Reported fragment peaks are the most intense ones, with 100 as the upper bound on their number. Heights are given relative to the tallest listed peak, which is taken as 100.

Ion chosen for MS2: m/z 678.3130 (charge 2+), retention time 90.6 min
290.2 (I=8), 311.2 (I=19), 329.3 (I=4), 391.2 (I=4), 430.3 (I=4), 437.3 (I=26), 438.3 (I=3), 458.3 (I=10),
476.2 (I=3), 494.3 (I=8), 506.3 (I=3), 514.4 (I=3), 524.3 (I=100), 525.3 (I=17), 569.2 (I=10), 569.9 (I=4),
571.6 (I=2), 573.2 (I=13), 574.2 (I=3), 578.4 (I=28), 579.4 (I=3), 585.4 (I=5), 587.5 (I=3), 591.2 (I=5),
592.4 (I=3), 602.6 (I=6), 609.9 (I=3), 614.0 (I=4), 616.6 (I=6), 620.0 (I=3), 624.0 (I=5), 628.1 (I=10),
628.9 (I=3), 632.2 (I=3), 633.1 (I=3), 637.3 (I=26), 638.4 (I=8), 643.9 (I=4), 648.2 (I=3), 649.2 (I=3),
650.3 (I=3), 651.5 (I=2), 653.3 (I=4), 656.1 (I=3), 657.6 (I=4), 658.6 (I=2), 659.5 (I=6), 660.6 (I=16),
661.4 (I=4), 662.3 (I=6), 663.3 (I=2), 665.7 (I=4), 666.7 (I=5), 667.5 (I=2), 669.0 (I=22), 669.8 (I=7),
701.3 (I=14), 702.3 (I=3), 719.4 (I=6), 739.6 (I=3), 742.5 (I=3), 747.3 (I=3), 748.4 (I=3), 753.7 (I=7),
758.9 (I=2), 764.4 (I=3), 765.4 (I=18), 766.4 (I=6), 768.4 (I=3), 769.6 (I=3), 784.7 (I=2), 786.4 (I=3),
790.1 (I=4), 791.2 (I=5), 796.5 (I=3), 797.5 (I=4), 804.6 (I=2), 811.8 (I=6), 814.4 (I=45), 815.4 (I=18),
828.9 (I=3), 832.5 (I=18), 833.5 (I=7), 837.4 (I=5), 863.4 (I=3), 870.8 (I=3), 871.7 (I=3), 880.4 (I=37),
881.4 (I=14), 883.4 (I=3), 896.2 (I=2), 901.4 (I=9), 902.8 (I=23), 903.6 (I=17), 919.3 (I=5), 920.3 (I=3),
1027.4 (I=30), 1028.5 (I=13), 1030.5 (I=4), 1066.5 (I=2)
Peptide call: EAQFDQISFDR
Posterior probability: 99%
Monoisotopic mass: 1354.6153 Da | Intensity explained: 58% | Bonds covered: 8 of 10 | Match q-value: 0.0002 | Measured neutral mass: 1354.611 Da
What each peak is:
- y(2), 290.2
- y(3), 437.3
- y(4), 524.3
- y(5), 637.3
- y(6), 765.4
- y(7), 880.4
- y(8), 1027.4
- y(9)(2+), 578.4
- b(4), 476.2
- b(5), 591.2
- b(6), 719.4
- b(7), 832.5
- b(9), 1066.5
- y(4)-H2O, 506.3
- y(6)-NH3, 748.4
- b(3)-H2O, 311.2
- b(4)-H2O, 458.3
- b(5)-H2O, 573.2
- b(6)-H2O, 701.3
- b(7)-H2O, 814.4
- b(8)-H2O, 901.4
- y(3) 13C, 438.3
- y(4) 13C, 525.3
- y(5) 13C, 638.4
- y(6) 13C, 766.4
- b(7) 13C, 833.5
- y(7) 13C, 881.4
- y(8) 13C, 1028.5

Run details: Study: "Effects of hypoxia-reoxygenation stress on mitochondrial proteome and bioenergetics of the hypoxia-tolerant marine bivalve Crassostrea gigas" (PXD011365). In terms of species, the sample is from Magallana gigas. Experimental condition: material: gill mitochondria; extract: phosphoprotein-enriched mitochondrial proteins. Proteolysis was carried out with trypsin. Precursor fragmentation: CID. Fragment tolerance: 0.5 m/z.